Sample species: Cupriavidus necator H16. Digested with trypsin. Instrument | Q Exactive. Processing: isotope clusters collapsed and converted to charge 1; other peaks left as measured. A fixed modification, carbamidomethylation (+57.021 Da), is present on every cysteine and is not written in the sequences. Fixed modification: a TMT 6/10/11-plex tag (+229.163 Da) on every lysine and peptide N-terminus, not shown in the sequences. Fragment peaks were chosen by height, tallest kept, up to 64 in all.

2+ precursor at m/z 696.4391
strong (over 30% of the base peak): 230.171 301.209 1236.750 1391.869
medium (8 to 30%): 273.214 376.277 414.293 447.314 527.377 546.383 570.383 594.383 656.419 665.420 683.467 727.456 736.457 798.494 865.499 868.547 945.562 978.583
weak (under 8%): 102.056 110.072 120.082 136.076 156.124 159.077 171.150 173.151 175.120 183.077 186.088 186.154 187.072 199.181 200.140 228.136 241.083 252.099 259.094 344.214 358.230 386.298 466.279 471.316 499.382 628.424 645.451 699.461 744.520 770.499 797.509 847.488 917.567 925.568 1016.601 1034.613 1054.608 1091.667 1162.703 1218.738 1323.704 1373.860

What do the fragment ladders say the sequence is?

From precursor m/z 696.4391 and charge 2+, the neutral mass comes to 1390.864 Da.

y series read C-terminus first; origin at water plus a proton (19.018):
y1 376.277: +357.259 = K(+229.16)
y2 447.314: +71.037 = A
y3 594.383: +147.069 = F
y4 665.420: +71.037 = A
y5 736.457: +71.037 = A
y6 865.499: +129.042 = E
y7 978.583: +113.084 = L/I
y8 1091.667: +113.084 = L/I
From the final y ion to the whole peptide (MH+): 300.20 = A with the terminal +229.16

b-ion series, N-terminus onward, starting at 1.007 (a proton):
b1 301.209: +300.202 = A with the terminal +229.16
b2 414.293: +113.084 = L/I
b3 527.377: +113.084 = L/I
b4 656.419: +129.042 = E
b5 727.456: +71.037 = A
b6 798.494: +71.038 = A
b7 945.562: +147.068 = F
b8 1016.601: +71.039 = A
Last b -> MH+ - H2O (whole peptide): 357.26 = K(+229.16)

Match = ALLEAAFAK, mass (calc.) = 1390.859 Da. The ladders do not distinguish L from I.

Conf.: 0.99
Identified fragments:
376.28 → y1
447.31 → y2
594.38 → y3
665.42 → y4
736.46 → y5
865.50 → y6
978.58 → y7
1091.67 → y8
301.21 → b1
414.29 → b2
527.38 → b3
656.42 → b4
727.46 → b5
798.49 → b6
945.56 → b7
1016.60 → b8
847.49 → y6-18
273.21 → a1
386.30 → a2
499.38 → a3
628.42 → a4
699.46 → a5
770.50 → a6
917.57 → a7
1391.87 → prec
102.06 → imm(E)
120.08 → imm(F)
230.17 → intact tag